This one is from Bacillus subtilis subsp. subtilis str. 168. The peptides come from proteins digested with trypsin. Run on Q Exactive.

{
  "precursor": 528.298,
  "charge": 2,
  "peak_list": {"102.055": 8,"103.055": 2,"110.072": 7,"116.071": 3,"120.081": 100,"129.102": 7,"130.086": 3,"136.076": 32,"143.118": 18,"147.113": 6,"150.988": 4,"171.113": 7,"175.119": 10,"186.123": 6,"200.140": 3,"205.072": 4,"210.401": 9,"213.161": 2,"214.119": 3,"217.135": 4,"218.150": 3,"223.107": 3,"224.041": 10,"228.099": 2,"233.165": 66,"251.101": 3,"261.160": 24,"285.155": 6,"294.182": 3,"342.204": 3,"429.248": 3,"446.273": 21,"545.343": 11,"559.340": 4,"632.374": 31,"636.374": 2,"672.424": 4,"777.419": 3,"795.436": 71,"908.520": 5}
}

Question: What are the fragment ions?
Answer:
175.119 → y1
446.273 → y4
545.343 → y5
632.374 → y6
795.436 → y7
908.520 → y8
261.160 → b2
429.248 → y4-NH3
777.419 → y7-H2O
233.165 → a2
223.107 → int. YS-CO
251.101 → int. YS
120.081 → imm F
136.076 → imm Y

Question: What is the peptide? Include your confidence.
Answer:
1. FLYSVGTLR (99%)

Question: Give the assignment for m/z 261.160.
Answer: Ion: b2. m/z: 261.160. Corresponds to the first 2 residues (FL), charge 1+.

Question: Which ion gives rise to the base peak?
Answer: Peak m/z 120.081 -> imm F: the immonium ion of phenylalanine.

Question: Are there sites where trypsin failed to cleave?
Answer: None were missed.

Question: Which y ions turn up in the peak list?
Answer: y1, y4, y5, y6, y7 and y8.